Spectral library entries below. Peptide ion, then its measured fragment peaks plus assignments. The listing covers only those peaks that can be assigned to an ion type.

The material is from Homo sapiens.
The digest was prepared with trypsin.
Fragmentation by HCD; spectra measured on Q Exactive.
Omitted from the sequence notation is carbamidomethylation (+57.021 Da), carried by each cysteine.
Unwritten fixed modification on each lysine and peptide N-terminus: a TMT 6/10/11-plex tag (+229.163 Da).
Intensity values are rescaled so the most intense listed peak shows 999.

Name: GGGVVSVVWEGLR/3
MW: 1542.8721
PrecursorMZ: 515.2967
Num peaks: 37
158.093 107 y1-17
159.092 229 W immonium
159.113 115 int VS-28
169.097 75 int VS-18
175.119 254 y1
187.108 70 int VS
230.170 108 tag ion
258.161 56 int VW-28
271.177 36 y2-17
286.155 59 int VW
316.129 38 int WE
322.164 26 y5-17^2
328.198 81 y3-17
344.213 58 b2
345.225 366 y3
373.151 71 int WEG
373.240 64 a3
401.235 436 b3
456.258 49 y4-18
457.239 57 y4-17
472.309 562 a4
474.267 270 y4
500.303 999 b4
571.377 78 a5
599.372 380 b5
643.319 59 y5-17
658.409 67 a6
660.347 599 y5
668.394 564 b6-18
686.404 440 b6
757.478 70 a7
759.416 409 y6
767.464 77 b7-18
785.473 114 b7
858.483 69 y7
884.542 47 b8
945.516 137 y8
Confidence: 0.99

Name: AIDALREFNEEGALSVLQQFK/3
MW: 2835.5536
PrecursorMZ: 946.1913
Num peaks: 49
120.081 132 F immonium
230.170 999 tag ion
242.150 146 int LQ
273.213 161 a1
301.208 367 b1
376.276 853 y1
414.292 158 b2
435.274 99 b6^2
523.345 825 y2
529.319 786 b3
600.357 199 b4
630.351 83 b9^2
634.377 217 y3-17
651.404 647 y3
686.360 73 b10-17^2
694.873 215 b10^2
713.441 170 b5
759.395 318 b11^2
761.453 94 y4-18
762.436 311 y4-17
779.462 538 y4
787.905 382 b12^2
823.424 823 b13^2
852.517 143 b6-17
879.966 515 b14^2
892.547 604 y5
914.477 634 b15-18^2
923.482 736 b15^2
940.189 96 parent-18^3
940.521 206 parent-17^3
964.011 383 b16-18^2
973.017 188 b16^2
981.558 210 b7-17
991.616 177 y6
1029.558 201 b17^2
1078.647 341 y7
1093.588 161 b18^2
1128.629 82 b8-17
1154.631 290 y18^2
1191.734 102 y8
1319.791 137 y10
1388.733 95 b10
1517.781 82 b11
1617.841 105 a13
1645.842 99 b13
1730.930 90 a14
1758.926 88 b14
1917.031 116 a16
1945.033 72 b16
Confidence: 0.99

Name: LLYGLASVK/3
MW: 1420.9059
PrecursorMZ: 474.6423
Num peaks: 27
136.076 121 Y immonium
143.118 18 int GL-28
159.077 29 int AS
159.113 150 int SV-28
169.097 17 int SV-18
171.113 15 int GL
187.108 16 int SV
230.170 284 tag ion
238.176 13 y2^2
315.259 132 a1
343.254 380 b1
359.250 19 y1-17
376.276 880 y1
428.344 61 a2
456.338 462 b2
544.365 23 y3-18
562.376 392 y3
591.408 76 a3
615.403 82 y4-18
619.402 306 b3
633.414 155 y4
648.429 33 a4
676.423 999 b4
761.513 115 a5
789.508 260 b5
860.543 48 b6
929.563 45 b7-18
Confidence: 0.99

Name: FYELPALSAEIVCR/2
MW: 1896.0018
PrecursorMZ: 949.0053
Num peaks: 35
120.081 87 F immonium
136.076 49 Y immonium
141.102 51 int PA-28
169.097 86 int PA
175.119 228 y1
230.170 942 tag ion
282.181 92 int LPA
288.119 63 int SAE
293.113 43 int YE
318.123 128 y2-17
335.150 69 y2
349.244 231 a1
369.213 45 int PALS
377.238 475 b1
401.204 70 int LSAE
417.191 47 y3-17
434.219 54 y3
512.307 135 a2
540.302 334 b2
547.302 230 y4
569.293 151 int PALSAE
641.350 231 a3
669.345 999 b3
754.435 160 a4
782.429 676 b4
834.412 101 y7
879.482 41 b5
940.002 42 parent-18^2
1018.539 83 y9
1063.594 94 b7
1115.588 868 y10
1228.672 246 y11
1350.706 95 b10
1357.711 145 y12
1520.774 268 y13
Confidence: 0.99

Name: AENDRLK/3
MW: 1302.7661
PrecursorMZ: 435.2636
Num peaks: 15
230.170 999 tag ion
273.212 12 a1
301.207 45 b1
323.234 99 y3^2
376.276 200 y1
402.256 11 a2
408.214 34 b5^2
430.250 59 b2
437.769 30 y5^2
489.362 87 y2
502.292 27 y6^2
544.295 25 b3
628.435 12 y3-17
659.322 76 b4
798.396 24 b5-17
Confidence: 0.99